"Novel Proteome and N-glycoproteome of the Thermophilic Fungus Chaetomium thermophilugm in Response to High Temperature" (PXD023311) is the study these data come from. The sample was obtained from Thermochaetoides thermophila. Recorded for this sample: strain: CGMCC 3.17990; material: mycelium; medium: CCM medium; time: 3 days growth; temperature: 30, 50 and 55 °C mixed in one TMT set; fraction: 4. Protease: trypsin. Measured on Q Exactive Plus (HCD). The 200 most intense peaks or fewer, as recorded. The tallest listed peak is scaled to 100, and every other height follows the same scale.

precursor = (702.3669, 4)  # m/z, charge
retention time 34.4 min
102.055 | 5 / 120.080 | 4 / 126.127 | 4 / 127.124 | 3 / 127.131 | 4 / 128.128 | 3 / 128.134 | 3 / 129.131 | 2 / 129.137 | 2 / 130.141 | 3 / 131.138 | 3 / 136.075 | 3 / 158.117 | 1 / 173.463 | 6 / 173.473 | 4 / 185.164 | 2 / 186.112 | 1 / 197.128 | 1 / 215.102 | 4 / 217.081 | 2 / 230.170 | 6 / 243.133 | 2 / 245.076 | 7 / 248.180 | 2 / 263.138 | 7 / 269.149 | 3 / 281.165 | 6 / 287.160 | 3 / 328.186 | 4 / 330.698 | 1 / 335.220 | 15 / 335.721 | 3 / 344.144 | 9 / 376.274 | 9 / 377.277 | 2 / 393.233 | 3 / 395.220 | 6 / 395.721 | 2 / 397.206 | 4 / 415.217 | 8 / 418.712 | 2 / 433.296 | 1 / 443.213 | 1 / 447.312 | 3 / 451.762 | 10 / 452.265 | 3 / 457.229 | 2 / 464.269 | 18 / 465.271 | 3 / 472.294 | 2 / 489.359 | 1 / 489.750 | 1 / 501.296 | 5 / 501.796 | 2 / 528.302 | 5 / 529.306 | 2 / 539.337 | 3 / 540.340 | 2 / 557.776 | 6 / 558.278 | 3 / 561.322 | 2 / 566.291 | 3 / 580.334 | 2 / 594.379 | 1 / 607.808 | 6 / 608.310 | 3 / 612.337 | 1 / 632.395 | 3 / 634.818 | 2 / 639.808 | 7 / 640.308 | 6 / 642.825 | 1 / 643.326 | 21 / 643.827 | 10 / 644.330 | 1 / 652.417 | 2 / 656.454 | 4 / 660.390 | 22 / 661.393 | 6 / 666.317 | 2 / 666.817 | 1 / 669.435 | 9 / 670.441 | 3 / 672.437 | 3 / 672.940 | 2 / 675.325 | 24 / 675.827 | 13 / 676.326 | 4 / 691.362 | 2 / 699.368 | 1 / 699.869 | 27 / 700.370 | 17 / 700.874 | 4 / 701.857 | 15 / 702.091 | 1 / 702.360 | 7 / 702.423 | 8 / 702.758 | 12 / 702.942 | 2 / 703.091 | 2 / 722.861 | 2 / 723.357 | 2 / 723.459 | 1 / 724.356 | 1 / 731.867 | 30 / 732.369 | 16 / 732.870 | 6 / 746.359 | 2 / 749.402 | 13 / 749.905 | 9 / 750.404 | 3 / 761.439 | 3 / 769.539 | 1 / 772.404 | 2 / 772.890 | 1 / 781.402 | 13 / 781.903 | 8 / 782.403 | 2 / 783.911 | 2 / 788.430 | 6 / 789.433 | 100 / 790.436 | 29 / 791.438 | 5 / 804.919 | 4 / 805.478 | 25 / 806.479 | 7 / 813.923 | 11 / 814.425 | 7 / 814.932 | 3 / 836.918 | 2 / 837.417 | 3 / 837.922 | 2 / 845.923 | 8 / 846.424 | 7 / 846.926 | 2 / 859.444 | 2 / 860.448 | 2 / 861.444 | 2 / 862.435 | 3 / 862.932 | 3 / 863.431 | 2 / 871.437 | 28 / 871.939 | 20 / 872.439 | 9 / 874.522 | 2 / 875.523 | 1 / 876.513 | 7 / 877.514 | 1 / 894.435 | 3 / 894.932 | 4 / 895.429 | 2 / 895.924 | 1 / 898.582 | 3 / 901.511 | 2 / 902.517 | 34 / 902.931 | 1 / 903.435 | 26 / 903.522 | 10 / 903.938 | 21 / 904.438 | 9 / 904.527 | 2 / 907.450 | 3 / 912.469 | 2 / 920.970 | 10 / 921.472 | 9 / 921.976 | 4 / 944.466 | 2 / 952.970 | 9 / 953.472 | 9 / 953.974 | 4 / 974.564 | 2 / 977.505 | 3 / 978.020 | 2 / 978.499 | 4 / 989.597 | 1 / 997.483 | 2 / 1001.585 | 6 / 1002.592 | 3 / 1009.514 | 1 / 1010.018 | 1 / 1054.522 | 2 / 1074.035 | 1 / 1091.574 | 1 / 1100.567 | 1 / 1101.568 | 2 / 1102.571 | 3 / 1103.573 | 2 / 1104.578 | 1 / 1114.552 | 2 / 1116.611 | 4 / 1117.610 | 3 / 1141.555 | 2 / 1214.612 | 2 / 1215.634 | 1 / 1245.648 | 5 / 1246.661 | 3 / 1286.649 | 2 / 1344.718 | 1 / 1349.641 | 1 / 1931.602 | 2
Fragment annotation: 102.055 = imm(E), 126.127 = tag reporter, 127.124 = tag reporter, 127.131 = tag reporter, 128.128 = tag reporter, 128.134 = tag reporter, 129.131 = tag reporter, 129.137 = tag reporter, 130.141 = tag reporter, 131.138 = tag reporter, 136.075 = imm(Y), 197.128 = internal PV, 215.102 = internal VD, 217.081 = internal DE-CO, 230.170 = whole tag, 243.133 = internal EI, 245.076 = internal DE, 328.186 = internal IVD, 335.220 = y3^2, 335.721 = y3^2 M+1, 344.144 = internal VDE, 376.274 = y1, 377.277 = y1 M+1, 393.233 = b1, 397.206 = internal APVE, 443.213 = internal VDEV, 457.229 = internal EIVD, 464.269 = b2, 465.271 = b2 M+1, 557.776 = y6-NH3^2, 558.278 = y6-NH3^2 M+1, 561.322 = b3, 566.291 = y6^2, 607.808 = y7-CH4SO^2, 608.310 = y7-CH4SO^2 M+1, 632.395 = a4, 639.808 = y7^2, 640.308 = y7^2 M+1, 643.326 = y8-CH4SO^2, 643.827 = y8-CH4SO^2 M+1, 644.330 = y8-CH4SO^2 M+2, 660.390 = b4, 661.393 = b4 M+1, 666.317 = y8-H2O^2, 666.817 = y8-H2O^2 M+1, 669.435 = y3, 670.441 = y3 M+1, 675.325 = y8^2, 675.827 = y8^2 M+1, 676.326 = y8^2 M+2, 699.869 = y9-CH4SO^2, 700.370 = y9-CH4SO^2 M+1, 700.874 = y9-CH4SO^2 M+2, 722.861 = y9-H2O^2, 723.357 = y9-H2O^2 M+1, 731.867 = y9^2, 732.369 = y9^2 M+1, 732.870 = y9^2 M+2, 749.402 = y10-CH4SO^2, 749.905 = y10-CH4SO^2 M+1, 750.404 = y10-CH4SO^2 M+2, 761.439 = a5, 772.890 = y10-NH3^2, 781.402 = y10^2, 781.903 = y10^2 M+1, 782.403 = y10^2 M+2, 789.433 = b5, 790.436 = b5 M+1, 791.438 = b5 M+2, 813.923 = y11-CH4SO^2, 814.425 = y11-CH4SO^2 M+1, 814.932 = y11-CH4SO^2 M+2, 836.918 = y11-H2O^2, 837.417 = y11-NH3^2, 837.922 = y11-NH3^2 M+1, 845.923 = y11^2, 846.424 = y11^2 M+1, 846.926 = y11^2 M+2, 871.437 = y12-CH4SO^2, 871.939 = y12-CH4SO^2 M+1, 872.439 = y12-CH4SO^2 M+2, 874.522 = a6, 875.523 = a6 M+1, 894.435 = y12-H2O^2, 894.932 = y12-H2O^2 M+1, 895.429 = y12-H2O^2 M+2, 895.924 = y12-H2O^2 M+3, 902.517 = b6, 903.435 = y12^2, 903.522 = b6 M+1, 903.938 = y12^2 M+1, 904.438 = y12^2 M+2, 904.527 = b6 M+2, 920.970 = y13-CH4SO^2, 921.472 = y13-CH4SO^2 M+1, 921.976 = y13-CH4SO^2 M+2, 952.970 = y13^2, 953.472 = y13^2 M+1, 953.974 = y13^2 M+2, 1001.585 = b7, 1002.592 = b7 M+1, 1009.514 = y14^2, 1010.018 = y14^2 M+1, 1074.035 = y15^2, 1114.552 = y6-NH3, 1116.611 = b8, 1117.610 = b8 M+1, 1214.612 = y7-CH4SO, 1245.648 = b9, 1246.661 = b9 M+1, 1344.718 = b10, 1349.641 = y8
Leading candidate: (+229.16)-YAPVEIVDEVIAM(+15.99)W(+31.99)EDHRK(+229.16), probability 85%
Mods: a TMT 6/10/11-plex tag on the N-terminus, oxidation on M13, dioxidation on W14 and a TMT 6/10/11-plex tag on K19
Chemical formula: C120[13C]8H198N28[15N]2O38S
Theoretical neutral mass: 2805.4413 Da
Precursor error: -1.0 ppm
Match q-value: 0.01
Protein match: serine--tRNA ligase (CTHT_0028030, G0S7G2)
Position in protein: 26-44
Organism: Chaetomium thermophilum
Residues the ladder does not order: W14-D16, H17-R18